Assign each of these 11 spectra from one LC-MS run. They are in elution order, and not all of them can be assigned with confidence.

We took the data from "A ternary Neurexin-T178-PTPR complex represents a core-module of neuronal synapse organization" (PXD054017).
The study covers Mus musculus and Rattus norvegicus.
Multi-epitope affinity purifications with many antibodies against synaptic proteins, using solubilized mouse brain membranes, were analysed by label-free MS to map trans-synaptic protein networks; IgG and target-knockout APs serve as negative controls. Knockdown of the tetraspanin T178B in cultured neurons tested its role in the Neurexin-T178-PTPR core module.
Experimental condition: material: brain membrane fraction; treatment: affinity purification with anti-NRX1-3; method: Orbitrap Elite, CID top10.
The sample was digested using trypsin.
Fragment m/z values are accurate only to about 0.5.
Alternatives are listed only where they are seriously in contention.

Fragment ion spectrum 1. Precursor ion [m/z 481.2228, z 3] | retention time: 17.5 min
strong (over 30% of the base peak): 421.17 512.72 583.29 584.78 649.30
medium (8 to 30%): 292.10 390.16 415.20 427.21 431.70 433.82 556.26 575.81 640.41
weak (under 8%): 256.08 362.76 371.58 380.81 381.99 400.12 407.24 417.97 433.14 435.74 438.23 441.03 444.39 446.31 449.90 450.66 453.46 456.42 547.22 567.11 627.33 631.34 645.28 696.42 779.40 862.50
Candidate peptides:
* GSEGSGTSPVPDKSH (secure)
Formula: C58H92N18O25 | Share of listed intensity explained: 68% | Measured neutral mass: 1440.647 Da
Labelled peaks: {"y5": 583.29, "y5 2+": 292.10, "y7": 779.40, "y8 2+": 433.82, "y10 2+": 512.72, "y11 2+": 556.26, "y12 2+": 584.78, "y13 2+": 649.30, "b5": 417.97, "y12-H2O 2+": 575.81, "y13-H2O 2+": 640.41, "b3-H2O": 256.08, "b5-H2O": 400.12, "b10-H2O 2+": 421.17}

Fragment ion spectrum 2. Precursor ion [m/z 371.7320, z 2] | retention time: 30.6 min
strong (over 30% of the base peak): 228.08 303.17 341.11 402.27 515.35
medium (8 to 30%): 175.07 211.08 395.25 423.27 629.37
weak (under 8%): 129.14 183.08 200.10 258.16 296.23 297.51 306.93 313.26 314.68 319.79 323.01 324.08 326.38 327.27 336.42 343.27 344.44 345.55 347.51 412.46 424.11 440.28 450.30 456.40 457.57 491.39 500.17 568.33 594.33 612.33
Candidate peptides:
* GAVLVQR (probable)
Formula: C32H59N11O9 | Share of listed intensity explained: 75% | Measured neutral mass: 741.449 Da
Labelled peaks: {"y1": 175.07, "y2": 303.17, "y3": 402.27, "y4": 515.35, "y4 2+": 258.16, "y6 2+": 343.27, "b2": 129.14, "b3": 228.08, "b4": 341.11, "b5": 440.28, "b6": 568.33, "b3-NH3": 211.08, "b5-NH3": 423.27, "a3": 200.10, "a4": 313.26, "b5-NH3 13C": 424.11}

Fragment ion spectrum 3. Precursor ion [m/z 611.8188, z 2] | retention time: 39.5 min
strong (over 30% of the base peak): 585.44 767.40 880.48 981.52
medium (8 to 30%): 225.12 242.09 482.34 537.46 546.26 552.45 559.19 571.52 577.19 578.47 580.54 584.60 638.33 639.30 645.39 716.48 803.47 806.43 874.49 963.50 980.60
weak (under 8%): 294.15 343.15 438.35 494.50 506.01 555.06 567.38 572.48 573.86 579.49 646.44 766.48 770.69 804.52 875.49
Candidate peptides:
* LQTLQSEQ[+0.9840]FK (uncertain)
* LQTLQ[+0.9840]SEQFK (outside chance)
These differ only in where the modification sits.
Measured neutral mass: 1221.623 Da
Labelled peaks under the best match: {"y2": 294.15, "y4": 552.45, "y5": 639.30, "y6": 767.40, "y7": 880.48, "y8": 981.52, "b2": 242.09, "b3": 343.15, "y8-H2O": 963.50, "y8-H2O 2+": 482.34, "y9-H2O 2+": 546.26, "b2-NH3": 225.12, "b4-H2O": 438.35, "b5-NH3": 567.38}

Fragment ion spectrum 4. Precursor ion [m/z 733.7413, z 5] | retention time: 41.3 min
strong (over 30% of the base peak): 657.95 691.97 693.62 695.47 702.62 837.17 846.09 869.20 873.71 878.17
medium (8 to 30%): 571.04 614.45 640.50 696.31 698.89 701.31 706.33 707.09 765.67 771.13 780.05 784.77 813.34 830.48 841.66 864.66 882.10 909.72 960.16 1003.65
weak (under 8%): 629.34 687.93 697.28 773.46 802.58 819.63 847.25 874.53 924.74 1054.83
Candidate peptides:
* GVQC[+71.0371]EEEEEEKKDSGVASTEDSSSSHITAAALAAK (outside chance)
Measured neutral mass: 3663.670 Da
Labelled peaks: {"y13 2+": 614.45, "y14 2+": 657.95, "y16 2+": 780.05, "y17 2+": 830.48, "y18 2+": 873.71, "y19 2+": 909.72, "y22 3+": 687.93, "b16 2+": 924.74, "b17 2+": 960.16, "b17 3+": 640.50, "b18 2+": 1003.65}

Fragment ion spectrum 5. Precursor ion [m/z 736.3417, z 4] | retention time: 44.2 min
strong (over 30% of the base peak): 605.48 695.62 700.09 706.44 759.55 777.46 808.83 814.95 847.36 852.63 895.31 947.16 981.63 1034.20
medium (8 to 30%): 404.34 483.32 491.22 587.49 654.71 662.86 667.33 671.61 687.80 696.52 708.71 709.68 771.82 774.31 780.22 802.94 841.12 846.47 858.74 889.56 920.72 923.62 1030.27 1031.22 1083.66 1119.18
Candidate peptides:
* GALQIEQSEESDQGKYEC[+71.0371]VATNSAGTR (outside chance)
Measured neutral mass: 2941.338 Da
Labelled peaks: {"y4": 404.34, "y6": 605.48, "y7": 706.44, "y8": 777.46, "y23 3+": 858.74, "b5": 483.32, "b13 2+": 708.71, "b17 2+": 947.16, "b18 2+": 1034.20, "b19 2+": 1083.66, "b20 2+": 1119.18, "y17-H2O 2+": 920.72, "y5 or y13 3+": 491.22}

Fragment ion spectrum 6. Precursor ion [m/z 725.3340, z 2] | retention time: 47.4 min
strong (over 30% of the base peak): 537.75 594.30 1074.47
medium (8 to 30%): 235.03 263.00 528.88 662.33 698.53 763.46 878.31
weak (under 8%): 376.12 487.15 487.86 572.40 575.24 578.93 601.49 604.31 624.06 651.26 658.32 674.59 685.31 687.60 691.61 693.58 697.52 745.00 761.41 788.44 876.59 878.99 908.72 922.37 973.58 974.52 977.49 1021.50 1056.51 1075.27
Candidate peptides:
* DFLPVDTSNNN[+0.9840]GR (uncertain)
* DFLPVDTSN[+0.9840]NNGR (outside chance)
* DFLPVDTSNN[+0.9840]NGR (outside chance)
These differ only in where the modification sits.
Measured neutral mass: 1448.653 Da
Labelled peaks under the best match: {"y5": 575.24, "y6": 662.33, "y7": 763.46, "y8": 878.31, "y9": 977.49, "y10": 1074.47, "y10 2+": 537.75, "y11 2+": 594.30, "b2": 263.00, "b3": 376.12, "b5": 572.40, "b7": 788.44, "y10-H2O": 1056.51, "y10-H2O 2+": 528.88, "a2": 235.03}

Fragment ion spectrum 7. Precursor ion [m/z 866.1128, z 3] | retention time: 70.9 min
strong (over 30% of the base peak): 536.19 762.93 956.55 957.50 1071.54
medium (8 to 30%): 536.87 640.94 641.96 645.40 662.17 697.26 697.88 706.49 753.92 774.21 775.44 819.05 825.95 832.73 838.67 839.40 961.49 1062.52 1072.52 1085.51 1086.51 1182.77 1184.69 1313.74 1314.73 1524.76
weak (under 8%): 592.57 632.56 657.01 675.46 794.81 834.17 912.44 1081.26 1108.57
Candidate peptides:
* TSHLSDTGISALVEIPGNC[+57.0215]VAAAVGR selected as M+1 (probable)
Formula: C109H183N33O38S | Share of listed intensity explained: 62% | Measured neutral mass: 2595.317 Da (M+1 peak)
Labelled peaks: {"y11": 1071.54, "y12": 1184.69, "y13": 1313.74, "b9": 912.44, "b14 2+": 706.49, "b15": 1524.76, "b15 2+": 762.93, "b21 2+": 1062.52, "b24 2+": 1182.77, "y10-H2O": 956.55, "y10-NH3": 957.50, "b14-H2O 2+": 697.26, "b15-H2O 2+": 753.92, "b11 2+ or y11 2+": 536.19, "y11 13C": 1072.52}

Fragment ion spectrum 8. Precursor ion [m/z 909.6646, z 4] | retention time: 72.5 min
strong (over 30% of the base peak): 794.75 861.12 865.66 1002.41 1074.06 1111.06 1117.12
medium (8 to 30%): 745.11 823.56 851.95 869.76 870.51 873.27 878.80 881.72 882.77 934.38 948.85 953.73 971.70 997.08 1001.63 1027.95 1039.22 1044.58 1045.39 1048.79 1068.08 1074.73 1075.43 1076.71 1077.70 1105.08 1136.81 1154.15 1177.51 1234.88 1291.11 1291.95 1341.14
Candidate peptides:
* ASQESEC[+57.0215]YVIDAEVLTHDVPYHDYFYTIN[+0.9840]R (favoured)
* ASQESEC[+57.0215]YVIDAEVLTHDVPYHDYFYTINR selected as M+1 (outside chance)
The 1 Da shift has two readings: isotope or deamidation.
Measured neutral mass: 3634.629 Da
Labelled peaks under the best match: {"y12 2+": 794.75, "y15 2+": 971.70, "y16 2+": 1027.95, "y17 2+": 1077.70, "y19 2+": 1177.51, "y21 2+": 1291.95, "y22 2+": 1341.14, "y24 3+": 1002.41, "b19 2+": 1074.06, "y8-NH3": 1075.43}

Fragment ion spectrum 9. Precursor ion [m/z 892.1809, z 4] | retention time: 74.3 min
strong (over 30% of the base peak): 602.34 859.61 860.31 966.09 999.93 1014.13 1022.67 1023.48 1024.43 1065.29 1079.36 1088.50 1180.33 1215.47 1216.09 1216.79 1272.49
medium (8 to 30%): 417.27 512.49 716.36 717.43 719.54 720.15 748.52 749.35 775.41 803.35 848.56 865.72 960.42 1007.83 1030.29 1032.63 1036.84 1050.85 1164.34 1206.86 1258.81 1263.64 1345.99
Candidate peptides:
* EGFQGC[+57.0215]LASVDLN[+0.9840]GRLPDLISDALFC[+57.0215]NGQIER (uncertain)
* EGFQGC[+57.0215]LASVDLNGR[+0.9840]LPDLISDALFC[+57.0215]NGQIER (outside chance)
* EGFQ[+0.9840]GC[+57.0215]LASVDLNGRLPDLISDALFC[+57.0215]NGQIER (outside chance)
These differ only in where the modification sits.
Measured neutral mass: 3564.694 Da
Labelled peaks under the best match: {"y3": 417.27, "y5": 602.34, "y6": 716.36, "y8": 1023.48, "y8 2+": 512.49, "b11": 1164.34, "b15 2+": 803.35, "b16 2+": 860.31, "b18 2+": 966.09, "b19 2+": 1022.67, "b20 2+": 1079.36, "b22 2+": 1180.33, "b23 2+": 1215.47, "b24 2+": 1272.49, "b25 2+": 1345.99, "b7-NH3": 775.41, "b23-H2O 2+": 1206.86, "y8 13C": 1024.43}

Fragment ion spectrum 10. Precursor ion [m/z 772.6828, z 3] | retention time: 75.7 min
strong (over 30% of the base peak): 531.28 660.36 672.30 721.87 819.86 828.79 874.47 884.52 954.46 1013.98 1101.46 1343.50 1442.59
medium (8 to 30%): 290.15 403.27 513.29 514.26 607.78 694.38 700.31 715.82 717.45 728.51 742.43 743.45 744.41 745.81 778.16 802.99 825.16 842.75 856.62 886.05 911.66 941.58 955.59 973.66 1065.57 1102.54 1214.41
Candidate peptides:
* N[+0.9840]GDENYMEFLEVLTEQLDR (probable)
* NGDEN[+0.9840]YMEFLEVLTEQLDR (outside chance)
These differ only in where the modification sits.
Formula: C99H150N24O38S | Share of listed intensity explained: 81% | Measured neutral mass: 2315.027 Da
Labelled peaks under the best match: {"y2": 290.15, "y3": 403.27, "y4": 531.28, "y5": 660.36, "y7": 874.47, "y8": 973.66, "b6": 694.38, "b7": 825.16, "b8": 954.46, "b10": 1214.41, "b10 2+": 607.78, "b11": 1343.50, "b11 2+": 672.30, "b12": 1442.59, "b12 2+": 721.87, "b13 2+": 778.16, "b14 2+": 828.79, "b17 2+": 1013.98, "y6-H2O": 743.45, "y6-NH3": 744.41, "y13-H2O 2+": 802.99, "y15-H2O 2+": 941.58, "b14-H2O 2+": 819.86, "y4-H2O or b5-H2O": 513.29, "b15-H2O 2+ or y14-H2O 2+": 884.52, "b9 or y18 2+": 1101.46, "b8 13C": 955.59}

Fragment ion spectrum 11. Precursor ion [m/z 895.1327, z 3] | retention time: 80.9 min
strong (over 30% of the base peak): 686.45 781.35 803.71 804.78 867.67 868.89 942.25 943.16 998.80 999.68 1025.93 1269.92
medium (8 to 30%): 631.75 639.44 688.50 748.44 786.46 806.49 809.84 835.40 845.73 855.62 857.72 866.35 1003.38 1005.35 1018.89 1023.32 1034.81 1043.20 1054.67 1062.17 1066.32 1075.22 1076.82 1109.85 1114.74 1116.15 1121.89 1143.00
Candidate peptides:
* TTSLDGLILYNSGDGNDFIVVELVK selected as M+1 (uncertain)
Measured neutral mass: 2682.376 Da (M+1 peak)
Labelled peaks: {"y6": 686.45, "y15 2+": 803.71, "y19 2+": 1054.67, "b7": 688.50, "b17 2+": 868.89}